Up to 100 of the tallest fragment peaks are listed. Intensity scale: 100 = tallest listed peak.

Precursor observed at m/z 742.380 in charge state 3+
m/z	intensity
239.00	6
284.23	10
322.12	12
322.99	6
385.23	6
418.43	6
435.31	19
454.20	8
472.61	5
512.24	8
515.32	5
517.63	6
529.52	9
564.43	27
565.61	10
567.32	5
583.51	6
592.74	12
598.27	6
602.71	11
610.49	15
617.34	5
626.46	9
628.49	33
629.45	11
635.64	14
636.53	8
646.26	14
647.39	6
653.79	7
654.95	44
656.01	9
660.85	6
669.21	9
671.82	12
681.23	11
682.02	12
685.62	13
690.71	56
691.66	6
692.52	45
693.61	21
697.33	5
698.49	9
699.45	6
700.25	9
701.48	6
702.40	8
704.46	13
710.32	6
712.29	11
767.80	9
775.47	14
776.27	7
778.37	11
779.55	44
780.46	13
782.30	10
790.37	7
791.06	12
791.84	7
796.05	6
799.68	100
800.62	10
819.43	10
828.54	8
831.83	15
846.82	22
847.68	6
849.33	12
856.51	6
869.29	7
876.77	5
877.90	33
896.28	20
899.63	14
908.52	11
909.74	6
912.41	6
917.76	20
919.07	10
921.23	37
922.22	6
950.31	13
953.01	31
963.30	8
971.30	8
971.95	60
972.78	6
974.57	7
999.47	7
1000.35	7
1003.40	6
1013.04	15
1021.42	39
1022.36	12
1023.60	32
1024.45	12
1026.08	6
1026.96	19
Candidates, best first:
1. ALVTSGVFAAGGK(carb)DESGAELFR - likely, 80%
2. another sequence or form - unlikely, 20%
Observed mass: 2224.118 Da
Fragment ions:
- y3, 435.31
- y4, 564.43
- y6, 692.52
- y7, 779.55
- y8, 908.52
- y9, 1023.60
- y11^2, 626.46
- y12^2, 654.95
- y13^2, 690.71
- y15^2, 799.68
- y16^2, 849.33
- y17^2, 877.90
- y18^2, 921.23
- y19^2, 971.95
- y20^2, 1021.42
- b6, 529.52
- b7, 628.49
- b8, 775.47
- b10, 917.76
- b11, 974.57
- b16^2, 767.80
- b17^2, 796.05
- b18^2, 831.83
- b19^2, 896.28
- b7-18, 610.49
- b9-18, 828.54
- b10-18, 899.63
- y4 M+1, 565.61
- b7 M+1, 629.45
- y6 M+1, 693.61
- y7 M+1, 780.46
- y9 M+1, 1024.45

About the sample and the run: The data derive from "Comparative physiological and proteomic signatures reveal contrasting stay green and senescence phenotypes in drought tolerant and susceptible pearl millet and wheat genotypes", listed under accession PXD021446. The study covers Triticum aestivum and [Pennisetum] glaucum subsp. monodii. The sample was digested using trypsin. MS instrument: LTQ Orbitrap Elite | fragmentation: CID. Low-resolution MS/MS; allow 0.5 m/z on fragment masses.